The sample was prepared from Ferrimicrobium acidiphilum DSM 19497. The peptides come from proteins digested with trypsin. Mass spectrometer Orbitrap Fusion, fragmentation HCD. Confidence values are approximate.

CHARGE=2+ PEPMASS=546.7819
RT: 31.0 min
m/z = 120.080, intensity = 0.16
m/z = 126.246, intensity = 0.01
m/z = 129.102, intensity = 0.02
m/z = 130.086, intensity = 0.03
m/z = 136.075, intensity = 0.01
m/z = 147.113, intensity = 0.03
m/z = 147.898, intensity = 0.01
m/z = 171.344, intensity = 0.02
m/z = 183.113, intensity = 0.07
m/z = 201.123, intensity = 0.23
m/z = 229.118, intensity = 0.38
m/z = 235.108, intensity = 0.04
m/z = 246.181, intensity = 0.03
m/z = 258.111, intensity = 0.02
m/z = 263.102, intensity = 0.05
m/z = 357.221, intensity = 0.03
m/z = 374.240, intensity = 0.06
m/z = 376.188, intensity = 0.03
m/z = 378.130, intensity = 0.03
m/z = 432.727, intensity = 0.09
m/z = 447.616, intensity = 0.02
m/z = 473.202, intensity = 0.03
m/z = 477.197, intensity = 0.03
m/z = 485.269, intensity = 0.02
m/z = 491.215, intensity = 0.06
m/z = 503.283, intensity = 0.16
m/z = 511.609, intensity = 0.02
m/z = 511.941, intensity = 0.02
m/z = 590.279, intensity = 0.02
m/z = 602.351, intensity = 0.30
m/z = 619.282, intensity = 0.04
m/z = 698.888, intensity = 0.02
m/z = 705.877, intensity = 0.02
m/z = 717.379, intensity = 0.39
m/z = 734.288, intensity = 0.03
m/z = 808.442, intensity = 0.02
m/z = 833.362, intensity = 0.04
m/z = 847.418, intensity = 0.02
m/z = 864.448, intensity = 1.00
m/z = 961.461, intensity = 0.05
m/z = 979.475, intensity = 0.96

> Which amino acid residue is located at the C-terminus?
Lysine, symbol K.

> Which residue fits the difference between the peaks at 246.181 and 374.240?
The separation is 128.059, consistent with glutamine (Q) at residue mass 128.059.

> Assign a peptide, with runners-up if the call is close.
IDFDVEQVK
Conf.: confident, 99%

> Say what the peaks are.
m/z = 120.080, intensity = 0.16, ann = immonium F
m/z = 126.246, intensity = 0.01, ann = none
m/z = 129.102, intensity = 0.02, ann = y1-H2O+
m/z = 130.086, intensity = 0.03, ann = y1-NH3+
m/z = 136.075, intensity = 0.01, ann = none
m/z = 147.113, intensity = 0.03, ann = y1+
m/z = 147.898, intensity = 0.01, ann = none
m/z = 171.344, intensity = 0.02, ann = none
m/z = 183.113, intensity = 0.07, ann = none
m/z = 201.123, intensity = 0.23, ann = a2+
m/z = 229.118, intensity = 0.38, ann = b2+
m/z = 235.108, intensity = 0.04, ann = internal-DF-CO
m/z = 246.181, intensity = 0.03, ann = y2+
m/z = 258.111, intensity = 0.02, ann = none
m/z = 263.102, intensity = 0.05, ann = internal-DF
m/z = 357.221, intensity = 0.03, ann = none
m/z = 374.240, intensity = 0.06, ann = y3+
m/z = 376.188, intensity = 0.03, ann = b3+
m/z = 378.130, intensity = 0.03, ann = internal-DFD
m/z = 432.727, intensity = 0.09, ann = y7++
m/z = 447.616, intensity = 0.02, ann = none
m/z = 473.202, intensity = 0.03, ann = b4-H2O+
m/z = 477.197, intensity = 0.03, ann = internal-DFDV
m/z = 485.269, intensity = 0.02, ann = y4-H2O+
m/z = 491.215, intensity = 0.06, ann = b4+
m/z = 503.283, intensity = 0.16, ann = y4+
m/z = 511.609, intensity = 0.02, ann = none
m/z = 511.941, intensity = 0.02, ann = none
m/z = 590.279, intensity = 0.02, ann = b5+
m/z = 602.351, intensity = 0.30, ann = y5+
m/z = 619.282, intensity = 0.04, ann = none
m/z = 698.888, intensity = 0.02, ann = none
m/z = 705.877, intensity = 0.02, ann = none
m/z = 717.379, intensity = 0.39, ann = y6+
m/z = 734.288, intensity = 0.03, ann = none
m/z = 808.442, intensity = 0.02, ann = none
m/z = 833.362, intensity = 0.04, ann = none
m/z = 847.418, intensity = 0.02, ann = y7-NH3+
m/z = 864.448, intensity = 1.00, ann = y7+
m/z = 961.461, intensity = 0.05, ann = y8-H2O+
m/z = 979.475, intensity = 0.96, ann = y8+

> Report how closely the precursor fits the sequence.
Calculated m/z: 546.7822; error: -0.6 ppm.

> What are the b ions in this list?
b2, b3, b4 and b5.

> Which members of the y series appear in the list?
y1, y2, y3, y4, y5, y6, y7 and y8.

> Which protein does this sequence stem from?
DNA-directed RNA polymerase subunit beta' (rpoC, A0A0D8FX28), residues 275 to 283.